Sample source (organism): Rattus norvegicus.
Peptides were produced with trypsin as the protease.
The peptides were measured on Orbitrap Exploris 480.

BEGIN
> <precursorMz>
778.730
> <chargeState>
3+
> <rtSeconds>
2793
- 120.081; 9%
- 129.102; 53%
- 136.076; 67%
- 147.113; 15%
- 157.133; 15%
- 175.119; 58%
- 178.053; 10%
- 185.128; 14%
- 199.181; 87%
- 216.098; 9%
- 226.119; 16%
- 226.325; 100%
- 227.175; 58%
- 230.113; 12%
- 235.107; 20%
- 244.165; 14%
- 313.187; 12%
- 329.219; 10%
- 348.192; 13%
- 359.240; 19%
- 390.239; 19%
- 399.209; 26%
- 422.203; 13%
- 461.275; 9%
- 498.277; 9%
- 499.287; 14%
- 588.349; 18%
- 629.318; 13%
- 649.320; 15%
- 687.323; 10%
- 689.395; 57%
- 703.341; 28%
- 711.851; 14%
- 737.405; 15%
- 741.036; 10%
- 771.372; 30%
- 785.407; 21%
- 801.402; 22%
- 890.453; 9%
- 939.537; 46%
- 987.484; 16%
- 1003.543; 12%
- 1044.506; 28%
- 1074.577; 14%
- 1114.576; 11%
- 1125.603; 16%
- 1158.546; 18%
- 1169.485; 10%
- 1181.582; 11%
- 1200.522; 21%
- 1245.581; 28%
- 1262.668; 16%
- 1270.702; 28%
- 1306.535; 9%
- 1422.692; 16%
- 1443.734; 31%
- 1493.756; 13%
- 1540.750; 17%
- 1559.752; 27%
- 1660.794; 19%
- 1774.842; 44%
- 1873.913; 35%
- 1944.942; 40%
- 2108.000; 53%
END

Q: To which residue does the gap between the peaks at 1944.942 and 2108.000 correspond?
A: The gap is 163.058, which matches tyrosine (Y), residue mass 163.063.

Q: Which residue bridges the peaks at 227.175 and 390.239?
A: The spacing comes out at 163.064. That corresponds to tyrosine (Y), residue mass 163.063.

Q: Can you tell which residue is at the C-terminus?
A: Arginine, i.e. R.

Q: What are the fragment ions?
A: 136.076 [imm Y], 175.119 [y1], 199.181 [a2], 216.098 [int NT], 227.175 [b2], 235.107 [int YA], 348.192 [int LYA], 390.239 [b3], 461.275 [b4], 588.349 [y6], 689.395 [y7], 703.341 [y13-NH3²⁺], 711.851 [y13²⁺], 741.036 [y20³⁺], 771.372 [y14-H2O²⁺], 939.537 [y9], 1125.603 [y11], 1262.668 [y12], 1422.692 [y13], 1559.752 [y14], 1660.794 [y15], 1774.842 [y16], 1873.913 [y17], 1944.942 [y18], 2108.000 [y19]

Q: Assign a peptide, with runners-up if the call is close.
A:
1. LLYAVNTHC[+57.0215]HADHITGSGVLR 99%